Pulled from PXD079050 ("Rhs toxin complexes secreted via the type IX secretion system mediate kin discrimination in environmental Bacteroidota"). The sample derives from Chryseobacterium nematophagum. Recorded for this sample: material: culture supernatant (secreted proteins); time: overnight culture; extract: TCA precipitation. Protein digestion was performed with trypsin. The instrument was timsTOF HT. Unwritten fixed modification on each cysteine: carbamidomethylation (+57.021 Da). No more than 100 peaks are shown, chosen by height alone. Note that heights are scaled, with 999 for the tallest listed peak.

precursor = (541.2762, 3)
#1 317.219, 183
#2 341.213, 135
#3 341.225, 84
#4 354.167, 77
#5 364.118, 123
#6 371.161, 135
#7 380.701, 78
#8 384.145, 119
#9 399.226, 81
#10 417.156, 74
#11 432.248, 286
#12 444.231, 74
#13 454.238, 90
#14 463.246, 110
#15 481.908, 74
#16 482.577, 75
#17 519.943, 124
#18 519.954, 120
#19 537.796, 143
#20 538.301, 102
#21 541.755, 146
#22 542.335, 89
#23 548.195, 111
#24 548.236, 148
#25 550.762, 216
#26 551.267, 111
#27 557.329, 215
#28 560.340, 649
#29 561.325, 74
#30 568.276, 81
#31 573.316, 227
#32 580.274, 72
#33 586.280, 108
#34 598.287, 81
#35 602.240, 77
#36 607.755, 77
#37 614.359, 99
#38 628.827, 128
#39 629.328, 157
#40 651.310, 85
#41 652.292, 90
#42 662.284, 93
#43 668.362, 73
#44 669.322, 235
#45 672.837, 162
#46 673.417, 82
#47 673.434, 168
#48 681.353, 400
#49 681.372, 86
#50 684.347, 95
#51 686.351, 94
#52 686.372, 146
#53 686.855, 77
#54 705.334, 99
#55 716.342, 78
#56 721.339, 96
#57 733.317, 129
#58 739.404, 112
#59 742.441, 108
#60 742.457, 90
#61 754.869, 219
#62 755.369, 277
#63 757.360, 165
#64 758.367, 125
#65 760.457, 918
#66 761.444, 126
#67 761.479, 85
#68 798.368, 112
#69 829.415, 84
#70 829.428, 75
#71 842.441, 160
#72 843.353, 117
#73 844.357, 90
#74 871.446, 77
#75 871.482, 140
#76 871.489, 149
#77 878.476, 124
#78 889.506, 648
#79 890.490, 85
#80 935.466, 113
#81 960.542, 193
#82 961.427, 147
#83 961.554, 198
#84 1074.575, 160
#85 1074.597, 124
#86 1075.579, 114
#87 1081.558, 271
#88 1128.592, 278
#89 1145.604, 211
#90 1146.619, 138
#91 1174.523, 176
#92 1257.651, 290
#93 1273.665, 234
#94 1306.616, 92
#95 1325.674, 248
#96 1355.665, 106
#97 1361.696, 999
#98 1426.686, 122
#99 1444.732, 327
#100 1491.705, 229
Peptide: IM[+15.9949]SEANAESIKDLGK (0.99)
Chemical formula: C67H116N18O26S; Error: +2.4 ppm; Share of listed intensity explained: 53%; Bonds covered: 11 of 14; Measured neutral mass: 1620.807 Da; Order taken from the database: S3-E4, L13-K15
Fragment ions: 317.219 y3, 364.118 internal M[+15.9949]SE, 432.248 y4, 519.943 p-64^3, 537.796 y10^2, 538.301 y10^2 iso1, 548.236 b5, 560.340 y5, 573.316 y11^2, 598.287 b6-64, 628.827 y12-18^2, 629.328 y12-17^2, 662.284 b6, 669.322 b7-64, 672.837 y13-17^2, 673.417 y6, 681.353 y13^2, 733.317 b7, 742.441 y7-18, 754.869 y14^2, 755.369 y14^2 iso1, 760.457 y7, 798.368 b8-64, 871.489 y8-18, 889.506 y8, 960.542 y9, 1074.575 y10, 1075.579 y10 iso1, 1128.592 y11-17, 1145.604 y11, 1257.651 y12-17, 1361.696 y13, 1444.732 y14-64, 1491.705 y14-17